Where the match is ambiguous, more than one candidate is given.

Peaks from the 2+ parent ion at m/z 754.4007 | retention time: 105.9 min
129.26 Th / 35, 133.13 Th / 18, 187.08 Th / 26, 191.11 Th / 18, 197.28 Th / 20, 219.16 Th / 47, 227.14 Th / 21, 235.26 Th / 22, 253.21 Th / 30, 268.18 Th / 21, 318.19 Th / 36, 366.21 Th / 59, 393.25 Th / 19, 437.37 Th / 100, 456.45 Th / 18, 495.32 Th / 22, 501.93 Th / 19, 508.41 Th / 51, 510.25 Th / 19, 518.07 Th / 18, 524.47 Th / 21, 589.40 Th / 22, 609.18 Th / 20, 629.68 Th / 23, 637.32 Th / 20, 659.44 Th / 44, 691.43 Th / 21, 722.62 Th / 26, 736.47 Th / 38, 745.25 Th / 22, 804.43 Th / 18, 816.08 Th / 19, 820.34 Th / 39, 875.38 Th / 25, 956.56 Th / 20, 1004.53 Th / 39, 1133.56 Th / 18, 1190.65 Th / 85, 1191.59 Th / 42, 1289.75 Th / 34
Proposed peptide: M[Oxidation]AVGEALTNLVFAR
How sure: strong, 90%
Other contenders: none
Modified residues: oxidation on M1; Molecular formula: C66H110N18O20S; Theoretical neutral mass: 1506.7864 Da; Explained intensity: 33%; Backbone bonds with an ion: 6 of 13; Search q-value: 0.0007
Assignments:
a2	191.11
b2	219.16
b3	318.19
y3	393.25
p-H2O²⁺	745.25
y7	820.34
y9	1004.53
y10	1133.56
y11	1190.65
y11 isotope	1191.59
y12	1289.75

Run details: Sample species: Danio rerio. The sample: material: extracellular vesicles. Protein digestion was performed with trypsin. Precursors were fragmented using HCD; instrument: LTQ Orbitrap. Fragment tolerance: 0.5 m/z.